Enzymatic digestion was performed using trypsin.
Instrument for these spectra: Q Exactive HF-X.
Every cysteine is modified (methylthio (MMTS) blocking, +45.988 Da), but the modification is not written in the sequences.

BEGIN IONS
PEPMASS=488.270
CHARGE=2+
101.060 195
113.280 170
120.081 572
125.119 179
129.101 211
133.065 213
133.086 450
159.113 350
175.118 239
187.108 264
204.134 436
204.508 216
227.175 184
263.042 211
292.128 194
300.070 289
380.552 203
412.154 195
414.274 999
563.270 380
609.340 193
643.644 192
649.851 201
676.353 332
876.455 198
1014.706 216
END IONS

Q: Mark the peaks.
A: 204.134 is y2 +GK; 414.274 is y4 +PL; 563.270 is y5 +C; 676.353 is y6 +L; 187.108 is b2 +VS; 129.101 is y1-H2O; 159.113 is a2

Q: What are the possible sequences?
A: VSLLCPLGK
Match confidence: 99%
Not ruled out: none

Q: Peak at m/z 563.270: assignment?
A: m/z 563.270 is identified as y5, representing the last 5 residues (CPLGK), charge 1+.

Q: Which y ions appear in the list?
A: y2, y4, y5 and y6.

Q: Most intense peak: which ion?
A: The annotation at m/z 414.274 is y4, which stands for the last 4 residues (PLGK), charge 1+.